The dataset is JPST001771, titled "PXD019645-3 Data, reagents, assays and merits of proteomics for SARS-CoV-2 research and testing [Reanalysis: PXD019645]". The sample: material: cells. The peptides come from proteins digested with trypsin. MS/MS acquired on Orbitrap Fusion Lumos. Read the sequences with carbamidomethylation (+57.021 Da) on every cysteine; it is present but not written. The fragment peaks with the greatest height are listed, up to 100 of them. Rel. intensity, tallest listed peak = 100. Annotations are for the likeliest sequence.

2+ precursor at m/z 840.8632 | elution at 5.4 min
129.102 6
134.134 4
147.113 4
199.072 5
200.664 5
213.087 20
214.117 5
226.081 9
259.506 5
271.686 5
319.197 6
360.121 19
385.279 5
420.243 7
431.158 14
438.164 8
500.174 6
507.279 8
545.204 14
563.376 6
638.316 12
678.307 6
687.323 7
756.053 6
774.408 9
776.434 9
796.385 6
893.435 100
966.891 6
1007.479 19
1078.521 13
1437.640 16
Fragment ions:
129.102,y(1)-H2O+
147.113,y(1)+
213.087,int. PD
226.081,b(2)-H2O+
319.197,y(3)+
360.121,int. PDM[Oxidation]
420.243,y(4)+
431.158,int. PDM[Oxidation]A
438.164,b(4)-H2O+
507.279,y(5)+
545.204,int. PDM[Oxidation]AN
638.316,y(6)+
796.385,y(8)+
893.435,y(9)+
1007.479,y(10)+
1078.521,y(11)+
1437.640,y(14)+
Leading candidate: ENPDM[Oxidation]ANPSAMSTTAK (confidence 99%)
Precursor mass error: -0.7 ppm
Intensity explained: 76%
Measured neutral mass: 1679.712 Da
Stretches of unproven order: E1-N2, P3-M5, S9-A10, T14-A15